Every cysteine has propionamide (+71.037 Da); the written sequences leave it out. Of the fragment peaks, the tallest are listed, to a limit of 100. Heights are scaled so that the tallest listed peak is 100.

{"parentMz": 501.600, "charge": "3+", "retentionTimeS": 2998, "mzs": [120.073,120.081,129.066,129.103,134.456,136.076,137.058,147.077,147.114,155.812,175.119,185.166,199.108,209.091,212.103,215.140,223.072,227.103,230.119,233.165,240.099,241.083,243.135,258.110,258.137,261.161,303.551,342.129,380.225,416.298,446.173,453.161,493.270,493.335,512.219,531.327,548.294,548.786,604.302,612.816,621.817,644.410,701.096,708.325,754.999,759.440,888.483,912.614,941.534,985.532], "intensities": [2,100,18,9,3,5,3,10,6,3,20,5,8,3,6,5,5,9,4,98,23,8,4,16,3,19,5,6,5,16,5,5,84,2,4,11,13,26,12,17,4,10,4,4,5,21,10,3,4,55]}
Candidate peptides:
- FIEQPEDLDKLR | 99%
Monoisotopic mass: 1501.7777 Da | Backbone bonds with an ion: 8 of 11 | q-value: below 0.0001 | From protein: Glutathione S-transferase A2 (GSTA2, O18879) | Location: 34-45 | Organism: Bos taurus | Residues the ladder does not order: F1-I2, E3-Q4, K10-L11
What each peak is: Imm-F 120.081, a2 233.165, y8++ 493.270, y8 985.532, y9-NH3++ 548.786, int EQ-H2O 240.099, y6 759.440, y1 175.119, b2 261.161, y10-H2O++ 612.816, int EQ 258.110, y3 416.298, y9-H2O++ 548.294, y4 531.327, y5 644.410, y7 888.483, int PE 227.103, int PE-CO 199.108, int PED 342.129, int IE-CO 215.140, y6++ 380.225, y10++ 621.817, int IE 243.135, int PE-H2O 209.091

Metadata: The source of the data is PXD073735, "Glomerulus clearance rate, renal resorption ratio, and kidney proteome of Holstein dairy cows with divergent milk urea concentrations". Species sampled: Bos taurus. Cleaved with trypsin. The instrument used was Q Exactive HF.